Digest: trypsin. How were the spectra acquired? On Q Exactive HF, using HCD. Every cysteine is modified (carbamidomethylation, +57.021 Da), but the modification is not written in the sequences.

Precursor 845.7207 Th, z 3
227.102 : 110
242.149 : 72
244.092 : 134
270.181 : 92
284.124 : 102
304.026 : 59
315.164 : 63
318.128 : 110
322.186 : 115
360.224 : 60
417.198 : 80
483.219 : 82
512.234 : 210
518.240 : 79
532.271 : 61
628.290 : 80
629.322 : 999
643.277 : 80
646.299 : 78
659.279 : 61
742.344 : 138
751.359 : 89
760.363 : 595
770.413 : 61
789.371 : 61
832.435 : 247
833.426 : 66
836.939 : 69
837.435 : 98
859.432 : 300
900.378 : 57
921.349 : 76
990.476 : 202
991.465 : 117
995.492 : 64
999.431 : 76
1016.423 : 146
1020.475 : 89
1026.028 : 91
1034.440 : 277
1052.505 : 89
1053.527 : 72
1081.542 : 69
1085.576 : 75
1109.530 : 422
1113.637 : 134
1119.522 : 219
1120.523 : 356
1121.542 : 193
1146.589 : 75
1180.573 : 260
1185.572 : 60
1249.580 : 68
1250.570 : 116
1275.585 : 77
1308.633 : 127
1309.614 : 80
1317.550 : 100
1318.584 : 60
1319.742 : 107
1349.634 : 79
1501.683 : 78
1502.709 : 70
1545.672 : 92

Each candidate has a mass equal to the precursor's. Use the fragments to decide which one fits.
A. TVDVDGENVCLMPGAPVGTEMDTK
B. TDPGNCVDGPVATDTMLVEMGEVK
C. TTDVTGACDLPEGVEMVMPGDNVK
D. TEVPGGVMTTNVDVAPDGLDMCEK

It's C: TTDVTGACDLPEGVEMVMPGDNVK.

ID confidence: 0.99
Identified fragments:
227.102	internal-PE
284.124	internal-PEG
315.164	y6++
318.128	b3
360.224	y3
417.198	b4
483.219	internal-PGDNV
512.234	internal-PEGVE
518.240	b5
532.271	y5
628.290	b7-H2O
629.322	y6
643.277	internal-PEGVEM
646.299	b7
742.344	y7-H2O
751.359	y14++
760.363	y7
859.432	y8
921.349	b9
990.476	y9
1016.423	b10-H2O
1034.440	b10
1109.530	y21++
1119.522	y10
1275.585	y12
1317.550	b13
1501.683	y14
1545.672	b15
Likely co-fragmented peptide: VGILQAGGYPANIDFR, 2+, precursor 845.95. Ions: b3 270.181, y2 322.186, y8 995.492, y9 1052.505, y11 1180.573, y12 1308.633